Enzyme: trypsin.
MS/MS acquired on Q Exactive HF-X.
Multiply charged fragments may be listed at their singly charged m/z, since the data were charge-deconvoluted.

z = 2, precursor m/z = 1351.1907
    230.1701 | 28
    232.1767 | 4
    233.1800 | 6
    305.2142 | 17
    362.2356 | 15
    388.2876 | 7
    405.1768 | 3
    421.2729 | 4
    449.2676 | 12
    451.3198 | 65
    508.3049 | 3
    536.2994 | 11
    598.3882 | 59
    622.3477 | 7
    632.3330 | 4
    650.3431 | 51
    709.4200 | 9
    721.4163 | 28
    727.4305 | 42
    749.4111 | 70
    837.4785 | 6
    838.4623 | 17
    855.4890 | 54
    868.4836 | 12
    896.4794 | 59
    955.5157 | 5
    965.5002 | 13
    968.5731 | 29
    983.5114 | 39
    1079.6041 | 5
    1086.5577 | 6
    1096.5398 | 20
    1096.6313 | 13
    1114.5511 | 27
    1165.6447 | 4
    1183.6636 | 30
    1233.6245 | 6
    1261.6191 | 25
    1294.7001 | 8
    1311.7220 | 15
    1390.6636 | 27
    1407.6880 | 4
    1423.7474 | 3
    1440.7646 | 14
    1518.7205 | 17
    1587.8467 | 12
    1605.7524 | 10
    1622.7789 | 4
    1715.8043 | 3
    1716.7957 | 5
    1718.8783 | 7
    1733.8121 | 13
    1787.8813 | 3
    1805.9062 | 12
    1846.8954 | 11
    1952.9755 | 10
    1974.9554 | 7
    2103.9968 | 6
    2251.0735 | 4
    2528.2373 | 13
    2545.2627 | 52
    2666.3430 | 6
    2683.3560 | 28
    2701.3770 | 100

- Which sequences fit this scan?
  1) (+304.21)-GSSNVFSMFEQSQIQEFK(+304.21) (secure, 99%)

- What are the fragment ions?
  305.2142 -> cleaved tag, 362.2356 -> b1, 405.1768 -> internal-FEQ, 421.2729 -> a2, 449.2676 -> b2, 451.3198 -> y1, 508.3049 -> a3, 536.2994 -> b3, 598.3882 -> y2, 622.3477 -> a4, 632.3330 -> b4-H2O, 650.3431 -> b4, 709.4200 -> y3-H2O, 721.4163 -> a5, 727.4305 -> y3, 749.4111 -> b5, 837.4785 -> y4-H2O, 838.4623 -> y4-NH3, 855.4890 -> y4, 868.4836 -> a6, 896.4794 -> b6, 955.5157 -> a7, 965.5002 -> b7-H2O, 968.5731 -> y5, 983.5114 -> b7, 1079.6041 -> y6-NH3, 1086.5577 -> a8, 1096.5398 -> b8-H2O, 1096.6313 -> y6, 1114.5511 -> b8, 1165.6447 -> y7-H2O, 1183.6636 -> y7, 1233.6245 -> a9, 1261.6191 -> b9, 1294.7001 -> y8-NH3, 1311.7220 -> y8, 1390.6636 -> b10, 1423.7474 -> y9-NH3, 1440.7646 -> y9, 1518.7205 -> b11, 1587.8467 -> y10, 1605.7524 -> b12, 1715.8043 -> b13-H2O, 1716.7957 -> b13-NH3, 1718.8783 -> y11, 1733.8121 -> b13, 1787.8813 -> y12-H2O, 1805.9062 -> y12, 1846.8954 -> b14, 1952.9755 -> y13, 1974.9554 -> b15, 2103.9968 -> b16, 2251.0735 -> b17, 2701.3770 -> prec

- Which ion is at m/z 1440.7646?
  That's y9 at m/z 1440.7646, in other words the last 9 residues (EQSQIQEFK), charge 1+.